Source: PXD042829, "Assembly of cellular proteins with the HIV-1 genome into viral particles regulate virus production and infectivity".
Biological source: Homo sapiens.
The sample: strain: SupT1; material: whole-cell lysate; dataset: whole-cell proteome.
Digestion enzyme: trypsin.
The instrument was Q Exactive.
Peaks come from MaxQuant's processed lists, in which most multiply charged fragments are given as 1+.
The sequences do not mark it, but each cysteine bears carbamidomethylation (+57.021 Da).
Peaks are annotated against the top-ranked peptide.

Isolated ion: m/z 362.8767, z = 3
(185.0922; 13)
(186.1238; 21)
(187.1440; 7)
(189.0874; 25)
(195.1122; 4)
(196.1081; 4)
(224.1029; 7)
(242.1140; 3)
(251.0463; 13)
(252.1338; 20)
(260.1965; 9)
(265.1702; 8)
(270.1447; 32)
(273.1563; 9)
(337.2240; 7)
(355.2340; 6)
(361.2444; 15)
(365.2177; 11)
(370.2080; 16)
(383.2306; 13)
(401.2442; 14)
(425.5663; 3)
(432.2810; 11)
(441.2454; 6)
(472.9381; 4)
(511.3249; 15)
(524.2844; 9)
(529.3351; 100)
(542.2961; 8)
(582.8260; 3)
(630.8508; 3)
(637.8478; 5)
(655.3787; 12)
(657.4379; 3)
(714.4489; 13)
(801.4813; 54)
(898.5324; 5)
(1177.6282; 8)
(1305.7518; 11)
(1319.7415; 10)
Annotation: y(2) +LK = 260.1965 | y(3) +T = 361.2444 | y(4) +A = 432.2810 | y(5) +P = 529.3351 | y(5)++ = 265.1702 | y(7) +GK = 714.4489 | y(8) +S = 801.4813 | y(8)++ = 401.2442 | y(9) +P = 898.5324 | b(2) +TS = 189.0874 | y(5)-H2O = 511.3249 | int. SP = 185.0922 | int. GK = 186.1238 | int. PSG-H2O = 224.1029 | int. PSG = 242.1140 | int. PAT-H2O = 252.1338 | int. PAT = 270.1447 | int. SGK = 273.1563 | int. PSGK = 370.2080 | int. PATL = 383.2306
Best candidate: TSPSGKPATLK [99%]
Mods: none
Formula: C47H83N13O16
Precursor error: +0.2 ppm
Share of listed intensity explained: 75%
Bond coverage: 7 of 10
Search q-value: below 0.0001
Observed mass: 1085.608 Da